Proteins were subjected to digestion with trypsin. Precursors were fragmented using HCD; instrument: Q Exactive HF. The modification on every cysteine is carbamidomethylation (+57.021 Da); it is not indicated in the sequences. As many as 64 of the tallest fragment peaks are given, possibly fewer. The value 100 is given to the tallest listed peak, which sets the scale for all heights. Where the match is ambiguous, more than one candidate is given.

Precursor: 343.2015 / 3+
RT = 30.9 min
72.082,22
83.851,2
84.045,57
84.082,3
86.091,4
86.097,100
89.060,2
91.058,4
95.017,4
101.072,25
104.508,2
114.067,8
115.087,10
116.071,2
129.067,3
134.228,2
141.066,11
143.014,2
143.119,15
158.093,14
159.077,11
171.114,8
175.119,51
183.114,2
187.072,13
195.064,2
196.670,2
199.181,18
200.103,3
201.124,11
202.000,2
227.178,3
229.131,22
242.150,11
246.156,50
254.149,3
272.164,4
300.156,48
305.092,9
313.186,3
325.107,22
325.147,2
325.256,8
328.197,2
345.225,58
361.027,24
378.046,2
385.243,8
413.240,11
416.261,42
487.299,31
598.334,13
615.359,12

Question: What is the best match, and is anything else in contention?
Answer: ADLIQAAVAR
Estimated confidence: confident, 99%

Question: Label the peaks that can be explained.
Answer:
86.097  L/I immonium
345.225  y3
84.045  Q-NH3 immonium
175.119  y1
246.156  y2
300.156  b3
416.261  y4
487.299  y5
101.072  Q immonium
72.082  V immonium
229.131  y2-NH3
199.181  internal LI-CO
143.119  internal AV-CO
158.093  y1-NH3
187.072  b2
598.334  y6-NH3
615.359  y6
413.240  b4
242.150  internal IQ
159.077  a2
171.114  internal AV
385.243  a4
272.164  a3
200.103  internal QA
227.178  internal LI
313.186  internal IQA
328.197  y3-NH3

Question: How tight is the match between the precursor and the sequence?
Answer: From the calculated m/z, 343.2013, an error of +0.5 ppm follows.

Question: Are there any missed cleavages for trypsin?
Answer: Count: 0.

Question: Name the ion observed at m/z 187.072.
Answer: m/z 187.072, ion b2, the first 2 residues (AD), charge 1+.

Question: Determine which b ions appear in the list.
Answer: b2, b3 and b4.